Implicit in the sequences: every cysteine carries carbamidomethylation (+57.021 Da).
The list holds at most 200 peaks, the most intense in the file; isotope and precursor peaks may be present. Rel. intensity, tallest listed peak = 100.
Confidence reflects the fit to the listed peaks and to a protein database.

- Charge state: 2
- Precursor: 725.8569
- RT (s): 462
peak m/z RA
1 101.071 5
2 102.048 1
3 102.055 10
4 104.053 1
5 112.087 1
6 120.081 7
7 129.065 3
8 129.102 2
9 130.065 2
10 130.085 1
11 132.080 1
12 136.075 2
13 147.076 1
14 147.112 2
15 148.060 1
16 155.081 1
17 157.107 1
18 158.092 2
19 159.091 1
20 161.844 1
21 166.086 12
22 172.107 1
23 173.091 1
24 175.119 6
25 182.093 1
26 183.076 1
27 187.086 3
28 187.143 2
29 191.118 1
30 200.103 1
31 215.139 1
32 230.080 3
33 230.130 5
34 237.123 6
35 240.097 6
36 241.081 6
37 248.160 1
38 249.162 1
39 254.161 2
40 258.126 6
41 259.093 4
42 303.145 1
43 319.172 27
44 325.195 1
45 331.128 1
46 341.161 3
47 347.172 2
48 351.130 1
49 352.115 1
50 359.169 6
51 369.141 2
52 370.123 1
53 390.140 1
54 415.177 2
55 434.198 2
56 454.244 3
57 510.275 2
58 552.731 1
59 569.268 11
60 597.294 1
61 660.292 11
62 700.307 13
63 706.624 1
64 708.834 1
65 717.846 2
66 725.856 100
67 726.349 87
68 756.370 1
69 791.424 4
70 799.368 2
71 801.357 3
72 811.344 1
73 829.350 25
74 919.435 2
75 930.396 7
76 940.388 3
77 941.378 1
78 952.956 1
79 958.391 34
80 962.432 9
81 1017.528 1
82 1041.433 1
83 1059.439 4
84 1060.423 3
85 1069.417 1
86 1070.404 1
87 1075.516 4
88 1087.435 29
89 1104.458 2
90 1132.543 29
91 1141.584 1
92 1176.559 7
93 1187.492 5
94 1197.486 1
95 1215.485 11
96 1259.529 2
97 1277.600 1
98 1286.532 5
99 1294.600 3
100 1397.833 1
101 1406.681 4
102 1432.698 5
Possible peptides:
* AWTIYRPEDSGR, confident
Modifications: none; Calculated monoisotopic mass: 1449.7001 Da; Precursor error: -0.6 ppm; Share of listed intensity explained: 40%; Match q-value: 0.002; Order taken from the database: A1-W2, I4-R6, P7-E8, S10-G11
Fragment annotation:
- 725.856: parent^2
- 1132.543: b9
- 319.172: y3
- 660.292: y6
- 102.055: immonium E
- 962.432: y8-17
- 1176.559: y10-17
- 359.169: b3
- 258.126: b2
- 175.119: y1
- 230.130: a2
- 791.424: b6
- 1075.516: y9-17
- 454.244: b4-18
- 341.161: b3-18
- 434.198: y4
- 799.368: y7-17
- 136.075: immonium Y
- 158.092: y1-17
- 159.091: immonium W
- 597.294: y10^2
- 1017.528: b8
- 112.087: immonium R-17
- 157.107: y1-18

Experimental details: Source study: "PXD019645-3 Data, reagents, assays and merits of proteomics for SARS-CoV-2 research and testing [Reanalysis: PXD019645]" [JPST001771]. Sample conditions: material: cells. Protein cleavage by trypsin. Mass spectrometer: Orbitrap Fusion Lumos.